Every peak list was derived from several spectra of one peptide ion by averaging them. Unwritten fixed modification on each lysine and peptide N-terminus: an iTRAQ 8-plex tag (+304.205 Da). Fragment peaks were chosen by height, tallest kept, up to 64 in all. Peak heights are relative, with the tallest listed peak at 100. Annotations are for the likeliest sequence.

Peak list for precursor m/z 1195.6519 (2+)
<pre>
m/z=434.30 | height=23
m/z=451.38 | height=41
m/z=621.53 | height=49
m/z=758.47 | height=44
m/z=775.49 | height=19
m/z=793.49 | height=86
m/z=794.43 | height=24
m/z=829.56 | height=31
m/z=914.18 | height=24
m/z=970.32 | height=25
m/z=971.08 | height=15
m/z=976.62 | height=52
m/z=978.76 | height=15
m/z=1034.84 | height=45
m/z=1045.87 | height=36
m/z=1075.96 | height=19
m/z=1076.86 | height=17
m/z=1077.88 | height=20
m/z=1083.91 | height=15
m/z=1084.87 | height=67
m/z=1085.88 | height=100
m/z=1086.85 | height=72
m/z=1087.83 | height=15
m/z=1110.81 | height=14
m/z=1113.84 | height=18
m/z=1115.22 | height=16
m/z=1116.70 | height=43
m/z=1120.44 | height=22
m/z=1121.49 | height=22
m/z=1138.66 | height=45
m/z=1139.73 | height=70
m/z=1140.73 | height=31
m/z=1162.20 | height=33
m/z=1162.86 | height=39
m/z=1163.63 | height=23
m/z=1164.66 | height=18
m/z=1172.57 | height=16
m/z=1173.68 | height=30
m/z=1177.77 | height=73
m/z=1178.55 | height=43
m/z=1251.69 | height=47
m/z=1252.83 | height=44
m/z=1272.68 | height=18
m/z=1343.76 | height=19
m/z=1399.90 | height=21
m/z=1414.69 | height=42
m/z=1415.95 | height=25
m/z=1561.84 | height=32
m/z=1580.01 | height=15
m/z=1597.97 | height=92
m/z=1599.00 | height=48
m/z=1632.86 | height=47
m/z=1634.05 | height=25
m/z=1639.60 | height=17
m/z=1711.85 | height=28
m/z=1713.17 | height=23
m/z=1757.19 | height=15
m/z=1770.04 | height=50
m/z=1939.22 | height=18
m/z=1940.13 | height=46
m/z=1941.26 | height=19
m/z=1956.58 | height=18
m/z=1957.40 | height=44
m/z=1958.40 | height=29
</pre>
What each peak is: {"y1 +K": 451.38, "y3 +GL": 621.53, "y4 +H": 758.47, "y5 +A": 829.56, "y6 +F": 976.62, "y7 +Y": 1139.73, "y8 +L": 1252.83, "y9 +F": 1399.90, "y11 +PT": 1597.97, "b1 +E": 434.30, "b5": 793.49, "b8 +PTF": 1138.66, "b9 +L": 1251.69, "b10 +Y": 1414.69, "b11 +F": 1561.84, "b12 +A": 1632.86, "b13 +H": 1770.04, "b14^2 +G": 914.18, "b15 +L": 1940.13, "y11-18": 1580.01, "b5-18": 775.49, "b5 13C": 794.43, "y7 13C": 1140.73, "y11 13C": 1599.00, "b12 13C": 1634.05, "b15 13C": 1941.26}
Candidate peptides:
1. EGSTNPTFLYFAHGLK (confident)
Explained intensity: 49%
Protein's organism: Arabidopsis thaliana

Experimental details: Sample from Arabidopsis thaliana. Fragmentation = CID. The fragment scans are low resolution (about ±0.5 m/z).